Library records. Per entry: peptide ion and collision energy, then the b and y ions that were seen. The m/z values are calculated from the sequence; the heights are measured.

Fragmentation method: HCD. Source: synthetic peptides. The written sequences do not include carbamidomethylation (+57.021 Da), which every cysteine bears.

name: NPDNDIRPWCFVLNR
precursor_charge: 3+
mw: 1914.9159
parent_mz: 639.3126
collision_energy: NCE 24
mz: [212.103, 327.130, 402.246, 501.314, 546.276, 556.200, 624.327, 648.383, 680.869, 738.382, 795.404, 808.413, 852.917, 1091.546]
int: [18.56, 11.30, 19.32, 25.56, 9.57, 13.19, 57.01, 27.19, 100.00, 37.04, 74.29, 12.59, 86.34, 11.95]
label: ["b2", "b3", "y3", "y4", "y8 2+", "b5", "y9 2+", "y5", "y10 2+", "y11 2+", "y12 2+", "y6", "y13 2+", "y8"]

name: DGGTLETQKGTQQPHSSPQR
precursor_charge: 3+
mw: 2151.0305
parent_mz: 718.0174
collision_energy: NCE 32
mz: [173.056, 175.119, 230.077, 331.125, 356.180, 400.230, 404.707, 444.209, 487.262, 573.251, 574.294, 611.800, 675.847, 711.353, 739.877, 790.400, 808.406, 854.922, 911.464, 936.465, 961.988, 1064.523, 1088.522, 1216.580, 1222.592, 1344.639]
int: [8.59, 6.42, 17.00, 38.75, 11.30, 17.94, 37.92, 10.02, 14.69, 7.49, 42.82, 32.40, 30.25, 18.68, 12.19, 50.44, 100.00, 50.49, 23.89, 11.19, 7.42, 7.10, 6.20, 6.20, 14.18, 6.82]
label: ["b2", "y1", "b3", "b4", "y6 2+", "y3", "y7 2+", "b5", "y4", "b6", "y5", "y11 2+", "y12 2+", "y6", "y13 2+", "y14 2+", "y7", "y15 2+", "y16 2+", "y8", "y17 2+", "y9", "b11", "b12", "y11", "b13"]

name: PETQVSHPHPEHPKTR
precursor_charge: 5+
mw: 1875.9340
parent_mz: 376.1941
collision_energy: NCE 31
mz: [175.119, 227.103, 251.161, 276.167, 288.828, 319.690, 328.150, 334.514, 366.865, 384.212, 404.262, 412.551, 432.738, 441.562, 456.209, 474.585, 501.314, 507.244, 549.794, 638.373, 642.309, 661.839, 767.416, 864.469]
int: [17.38, 51.86, 100.00, 29.05, 36.33, 32.45, 23.54, 10.16, 7.73, 3.65, 52.54, 15.50, 67.09, 13.92, 20.51, 5.09, 77.20, 8.61, 41.43, 19.68, 5.05, 5.09, 7.02, 75.34]
label: ["y1", "b2", "y4 2+", "y2", "y7 3+", "y5 2+", "b3", "y8 3+", "y9 3+", "y6 2+", "y3", "y10 3+", "y7 2+", "y11 3+", "b4", "y12 3+", "y4", "b9 2+", "y9 2+", "y5", "b6", "y11 2+", "y6", "y7"]

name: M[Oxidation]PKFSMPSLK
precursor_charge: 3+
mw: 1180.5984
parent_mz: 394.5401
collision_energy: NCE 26
mz: [147.113, 222.644, 260.197, 288.165, 304.149, 347.229, 369.669, 444.282, 469.262, 517.789, 520.259, 575.322, 607.291, 662.354, 738.331, 809.423]
int: [10.64, 37.28, 13.42, 0.63, 2.33, 19.85, 0.62, 100.00, 1.79, 5.20, 2.01, 4.04, 23.45, 3.37, 5.49, 3.55]
label: ["y1", "y4 2+", "y2", "y5 2+", "b5 2+", "y3", "b6 2+", "y4", "y8 2+", "y9 2+", "b4", "y5", "b5", "y6", "b6", "y7"]

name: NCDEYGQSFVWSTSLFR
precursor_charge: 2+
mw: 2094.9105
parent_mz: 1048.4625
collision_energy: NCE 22
mz: [175.119, 275.081, 322.187, 390.108, 435.271, 519.150, 522.303, 623.351, 682.214, 710.383, 867.294, 896.462, 995.531, 1142.599, 1200.463, 1229.631, 1414.711, 1577.775]
int: [14.90, 30.03, 17.99, 22.20, 11.34, 56.93, 19.04, 25.76, 19.21, 71.39, 34.50, 100.00, 44.53, 21.72, 28.54, 48.17, 61.96, 23.00]
label: ["y1", "b2", "y2", "b3", "y3", "b4", "y4", "y5", "b5", "y6", "b7", "y7", "y8", "y9", "b10", "y10", "y12", "y13"]

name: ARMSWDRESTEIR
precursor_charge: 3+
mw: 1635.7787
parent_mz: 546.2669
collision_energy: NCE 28
mz: [175.119, 228.146, 288.203, 417.246, 445.738, 452.216, 503.252, 516.738, 518.293, 560.254, 596.291, 605.325, 610.777, 632.297, 639.807, 675.299, 705.328, 731.841, 734.368, 747.324]
int: [12.82, 2.30, 65.23, 0.68, 28.54, 6.05, 1.63, 3.07, 2.46, 1.38, 2.07, 4.72, 2.87, 1.87, 6.10, 100.00, 13.22, 12.31, 3.93, 11.74]
label: ["y1", "b2", "y2", "y3", "y7 2+", "b7 2+", "y8 2+", "b8 2+", "y4", "b9 2+", "y9 2+", "y5", "b10 2+", "b5", "y10 2+", "b11 2+", "y11 2+", "b12 2+", "y6", "b6"]

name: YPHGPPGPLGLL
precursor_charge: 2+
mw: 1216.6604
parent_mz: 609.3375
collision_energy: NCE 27
mz: [132.102, 245.186, 302.207, 353.669, 398.182, 402.195, 415.292, 455.204, 458.737, 479.279, 487.248, 512.344, 527.806, 543.790, 569.366, 649.309, 666.419, 706.331, 763.471, 803.383, 820.493, 916.468, 973.489, 1054.604, 1086.573]
int: [12.59, 16.44, 6.20, 0.82, 3.98, 14.61, 0.76, 3.02, 12.74, 0.92, 82.28, 5.54, 0.97, 45.21, 2.03, 1.83, 3.66, 16.43, 3.11, 2.38, 3.63, 34.67, 100.00, 1.14, 26.25]
label: ["y1", "y2", "y3", "b7 2+", "b3", "b8 2+", "y4", "b4", "b9 2+", "y10 2+", "b10 2+", "y5", "y11 2+", "b11 2+", "y6", "b6", "y7", "b7", "y8", "b8", "y9", "b9", "b10", "y11", "b11"]